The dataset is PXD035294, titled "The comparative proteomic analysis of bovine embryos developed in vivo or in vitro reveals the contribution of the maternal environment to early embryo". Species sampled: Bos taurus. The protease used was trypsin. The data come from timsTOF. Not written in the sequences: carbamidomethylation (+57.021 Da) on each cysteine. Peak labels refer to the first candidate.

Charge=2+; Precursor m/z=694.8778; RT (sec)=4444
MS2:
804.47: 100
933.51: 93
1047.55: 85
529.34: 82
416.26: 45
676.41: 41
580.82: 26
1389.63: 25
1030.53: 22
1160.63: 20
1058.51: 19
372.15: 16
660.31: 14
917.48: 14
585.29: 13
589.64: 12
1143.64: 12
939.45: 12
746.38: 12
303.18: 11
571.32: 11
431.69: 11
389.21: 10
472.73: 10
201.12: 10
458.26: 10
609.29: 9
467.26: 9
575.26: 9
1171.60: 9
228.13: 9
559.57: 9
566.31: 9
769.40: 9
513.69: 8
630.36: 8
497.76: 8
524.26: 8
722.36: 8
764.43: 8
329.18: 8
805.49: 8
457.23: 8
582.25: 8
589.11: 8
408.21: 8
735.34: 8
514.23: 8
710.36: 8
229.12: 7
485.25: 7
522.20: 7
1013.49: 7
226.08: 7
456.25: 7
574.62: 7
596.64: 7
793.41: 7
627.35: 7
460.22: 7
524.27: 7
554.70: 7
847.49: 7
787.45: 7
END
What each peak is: y2 +QR 303.18, y3 +L 416.26, y4 +L 529.34, y5 +F 676.41, y6 +Q 804.47, y7 +E 933.51, y7++ 467.26, y8 +N 1047.55, y8++ 524.27, y9 +I 1160.63, y9++ 580.82, b2 +DI 229.12, b4 +IN 456.25, b5 +E 585.29, y6-NH3 787.45, y7-H2O++ 458.26, y8-NH3 1030.53, y9-NH3 1143.64, a2 201.12, int IN 228.13, int NEQ 372.15
Ranked matches:
- DIINEQFLLQR (99%)
Chemical formula: C62H101N17O19
Calculated monoisotopic mass: 1387.7460 Da
Share of listed intensity explained: 61%
Bond coverage: 8 of 10
Protein match: Very long-chain specific acyl-CoA dehydrogenase, mitochondrial (ACADVL, P48818)
Position in protein: 557-567
Organism: Bos taurus
Observed mass: 1387.741 Da
Order not fixed by the main ion series: D1-I2, Q10-R11